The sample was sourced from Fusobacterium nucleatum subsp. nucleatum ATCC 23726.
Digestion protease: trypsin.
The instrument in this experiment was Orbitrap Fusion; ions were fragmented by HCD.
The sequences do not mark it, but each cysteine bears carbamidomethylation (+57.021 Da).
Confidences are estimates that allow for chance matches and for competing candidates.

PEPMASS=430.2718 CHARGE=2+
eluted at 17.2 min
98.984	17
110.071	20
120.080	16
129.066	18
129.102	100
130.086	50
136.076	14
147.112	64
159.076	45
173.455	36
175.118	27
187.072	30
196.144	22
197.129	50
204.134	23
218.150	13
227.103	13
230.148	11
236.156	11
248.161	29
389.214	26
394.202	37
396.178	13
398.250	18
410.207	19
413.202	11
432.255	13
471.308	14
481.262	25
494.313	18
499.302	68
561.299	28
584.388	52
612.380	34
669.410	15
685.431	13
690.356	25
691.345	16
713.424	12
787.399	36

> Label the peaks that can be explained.
129.102 y1-H2O | 130.086 y1-NH3 | 147.112 y1 | 230.148 y2-H2O | 248.161 y2 | 398.250 b3 | 499.302 b4 | 584.388 a5 | 612.380 b5 | 685.431 y6-H2O | 713.424 b6

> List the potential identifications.
RLQTLTK [95%]

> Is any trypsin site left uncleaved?
The sequence shows 1: after R1.

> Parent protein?
Major outer membrane protein (HMPREF0397_1003, D5RCR8), residues 93 to 99.

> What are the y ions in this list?
y1 and y2.

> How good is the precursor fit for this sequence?
Theoretical m/z = 430.2716, thus error = +0.4 ppm.